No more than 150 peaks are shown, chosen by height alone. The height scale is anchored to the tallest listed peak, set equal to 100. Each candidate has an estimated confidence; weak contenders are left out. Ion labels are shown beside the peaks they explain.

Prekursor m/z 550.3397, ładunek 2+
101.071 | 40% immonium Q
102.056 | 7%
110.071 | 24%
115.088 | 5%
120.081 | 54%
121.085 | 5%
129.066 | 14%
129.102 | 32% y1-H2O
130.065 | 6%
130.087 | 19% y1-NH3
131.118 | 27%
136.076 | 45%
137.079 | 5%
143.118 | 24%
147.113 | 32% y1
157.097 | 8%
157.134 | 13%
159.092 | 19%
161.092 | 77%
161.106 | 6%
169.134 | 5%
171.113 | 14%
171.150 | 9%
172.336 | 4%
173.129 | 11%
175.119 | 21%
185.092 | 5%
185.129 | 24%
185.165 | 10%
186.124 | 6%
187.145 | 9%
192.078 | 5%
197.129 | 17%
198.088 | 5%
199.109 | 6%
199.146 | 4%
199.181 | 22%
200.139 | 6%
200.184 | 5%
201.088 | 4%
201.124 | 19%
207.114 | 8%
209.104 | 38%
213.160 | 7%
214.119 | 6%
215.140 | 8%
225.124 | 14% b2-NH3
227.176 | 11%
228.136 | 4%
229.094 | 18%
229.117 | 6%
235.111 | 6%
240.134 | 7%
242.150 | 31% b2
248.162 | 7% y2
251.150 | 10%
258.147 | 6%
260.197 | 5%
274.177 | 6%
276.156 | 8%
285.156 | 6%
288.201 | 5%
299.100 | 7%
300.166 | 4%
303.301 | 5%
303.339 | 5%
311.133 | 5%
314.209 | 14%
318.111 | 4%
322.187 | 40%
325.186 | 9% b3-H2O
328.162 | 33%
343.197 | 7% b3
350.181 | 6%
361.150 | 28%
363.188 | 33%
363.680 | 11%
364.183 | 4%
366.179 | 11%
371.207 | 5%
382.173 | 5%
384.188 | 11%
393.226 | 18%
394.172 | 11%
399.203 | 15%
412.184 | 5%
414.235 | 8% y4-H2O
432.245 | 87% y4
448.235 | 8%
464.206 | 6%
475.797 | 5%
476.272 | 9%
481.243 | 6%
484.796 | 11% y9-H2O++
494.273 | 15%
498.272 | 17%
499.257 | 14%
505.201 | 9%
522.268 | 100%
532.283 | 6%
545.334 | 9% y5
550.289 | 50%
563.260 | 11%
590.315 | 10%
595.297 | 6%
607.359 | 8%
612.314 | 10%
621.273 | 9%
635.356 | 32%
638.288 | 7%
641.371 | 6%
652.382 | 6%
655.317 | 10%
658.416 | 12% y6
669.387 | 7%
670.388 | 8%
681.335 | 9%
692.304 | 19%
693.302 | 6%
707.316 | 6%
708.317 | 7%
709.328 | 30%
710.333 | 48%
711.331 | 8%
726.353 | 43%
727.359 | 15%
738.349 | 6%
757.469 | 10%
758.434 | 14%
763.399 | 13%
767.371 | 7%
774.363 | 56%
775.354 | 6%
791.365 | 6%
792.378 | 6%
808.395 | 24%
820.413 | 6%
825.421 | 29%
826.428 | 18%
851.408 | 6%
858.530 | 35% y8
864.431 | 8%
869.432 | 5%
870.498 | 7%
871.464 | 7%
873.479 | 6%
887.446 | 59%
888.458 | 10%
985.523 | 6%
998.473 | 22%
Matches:
* IQTVLIPSTK (confidence 0.99)
Modifications: none; Molecular formula: C50H90N12O15; Monoisotopic mass: 1098.6649 Da; Precursor mass error: -0.0 ppm; Matched intensity: 16%; Backbone bonds with an ion: 7 of 9; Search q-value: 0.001; Cleavage: one end was not made by the enzyme; Stretches of unproven order: I1-Q2, P7-S8

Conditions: Proteolysis was carried out with trypsin. The experiment used HCD for fragmentation.